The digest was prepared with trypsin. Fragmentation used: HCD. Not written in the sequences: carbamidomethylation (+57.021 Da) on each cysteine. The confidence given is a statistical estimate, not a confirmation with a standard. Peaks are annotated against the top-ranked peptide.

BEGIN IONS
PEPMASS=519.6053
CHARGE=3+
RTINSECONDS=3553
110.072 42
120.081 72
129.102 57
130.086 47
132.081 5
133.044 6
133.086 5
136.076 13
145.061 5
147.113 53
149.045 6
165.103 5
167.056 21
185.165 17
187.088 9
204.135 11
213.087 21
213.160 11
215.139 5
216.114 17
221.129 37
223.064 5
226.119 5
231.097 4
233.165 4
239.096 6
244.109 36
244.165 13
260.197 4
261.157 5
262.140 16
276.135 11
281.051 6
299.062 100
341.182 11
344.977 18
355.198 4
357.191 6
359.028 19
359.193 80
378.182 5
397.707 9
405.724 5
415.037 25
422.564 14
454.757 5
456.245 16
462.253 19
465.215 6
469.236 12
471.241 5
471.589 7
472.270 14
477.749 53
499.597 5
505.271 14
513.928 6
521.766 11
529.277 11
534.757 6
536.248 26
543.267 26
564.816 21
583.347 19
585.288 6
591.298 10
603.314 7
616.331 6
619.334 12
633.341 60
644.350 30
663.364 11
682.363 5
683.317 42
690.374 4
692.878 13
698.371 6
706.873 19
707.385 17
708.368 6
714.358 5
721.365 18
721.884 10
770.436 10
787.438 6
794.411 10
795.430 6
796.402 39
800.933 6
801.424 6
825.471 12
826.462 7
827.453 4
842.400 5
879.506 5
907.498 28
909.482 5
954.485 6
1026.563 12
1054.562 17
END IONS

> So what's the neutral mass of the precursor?
Neutral mass = 3 × (m/z − 1.00728) = 1555.794 Da.

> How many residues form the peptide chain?
12 residues in total.

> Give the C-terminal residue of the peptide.
The residue is lysine (K).

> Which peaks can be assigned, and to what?
147.113,y1 +K
262.140,y2 +D
359.193,y3 +P
472.270,y4 +L
603.314,y5 +M
564.816,y9++
633.341,y10++ +H
422.564,y10+++
706.873,y11++ +F
471.589,y11+++
145.061,b1 +(carb)-T
585.288,b4 +FHR
698.371,b5 +I
954.485,b7 +QQ
477.749,b7++
543.267,b8++ +M
129.102,y1-H2O
130.086,y1-NH3
341.182,y3-H2O
714.358,y6-NH3
357.191,y6-H2O++
842.400,y7-NH3
469.236,b7-NH3++
534.757,b8-NH3++
591.298,b9-NH3++
513.928,precursor-NH3+++
110.072,Imm-H
120.081,Imm-F

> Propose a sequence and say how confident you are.
(carb)-TFHRIQQMLPDK
Reliability: 99%